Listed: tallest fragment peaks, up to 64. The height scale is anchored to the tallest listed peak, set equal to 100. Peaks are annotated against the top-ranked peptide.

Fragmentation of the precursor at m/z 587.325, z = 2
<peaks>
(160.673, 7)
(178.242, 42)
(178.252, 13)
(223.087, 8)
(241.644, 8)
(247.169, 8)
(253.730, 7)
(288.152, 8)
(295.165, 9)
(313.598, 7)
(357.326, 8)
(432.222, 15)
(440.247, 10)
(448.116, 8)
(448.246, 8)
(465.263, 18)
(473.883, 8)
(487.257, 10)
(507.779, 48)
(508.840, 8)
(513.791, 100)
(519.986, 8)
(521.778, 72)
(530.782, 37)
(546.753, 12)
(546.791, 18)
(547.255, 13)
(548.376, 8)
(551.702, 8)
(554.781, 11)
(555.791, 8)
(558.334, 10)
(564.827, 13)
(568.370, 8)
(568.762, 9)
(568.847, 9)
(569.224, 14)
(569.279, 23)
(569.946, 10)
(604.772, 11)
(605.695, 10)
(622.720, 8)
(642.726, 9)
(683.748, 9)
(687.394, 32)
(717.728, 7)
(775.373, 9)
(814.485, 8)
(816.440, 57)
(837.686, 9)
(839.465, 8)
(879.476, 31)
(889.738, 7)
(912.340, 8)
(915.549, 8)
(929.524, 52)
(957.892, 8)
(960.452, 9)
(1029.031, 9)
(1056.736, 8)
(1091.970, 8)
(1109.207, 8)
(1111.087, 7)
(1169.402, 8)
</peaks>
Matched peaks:
m/z 295.165: y_2+
m/z 432.222: y_3+
m/z 440.247: b_7++
m/z 465.263: y_7++
m/z 487.257: b_4+
m/z 513.791: y_8++
m/z 521.778: b_8++
m/z 687.394: y_5+
m/z 816.440: y_6+
m/z 879.476: b_7+
m/z 929.524: y_7+
Top candidate: FPIEVRHYL (99%)
Monoisotopic mass: 1172.6342 Da | Share of listed intensity explained: 41% | Bond coverage: 7 of 8 | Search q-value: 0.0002

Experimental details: Sampled organism(s): Homo sapiens. Immunopeptidome study searching for HLA class I ligands derived from upstream open reading frames (uORFs) in malignant and benign tissues to find tumor-associated antigens. This deposit holds only benign CD34-enriched hematopoietic progenitor cells from five donors, each measured in 3 to 5 technical replicate injections. Recorded for this sample: material: CD34-enriched hematopoietic progenitor cells from mobilized blood; clinical group: benign (no hematological malignancy); extract: HLA class I peptides (W6/32 immunoaffinity); method: nano-LC-MS/MS, Orbitrap Fusion Lumos, CID, positive. These peptides were analyzed without prior protease digestion. The data were collected using CID fragmentation.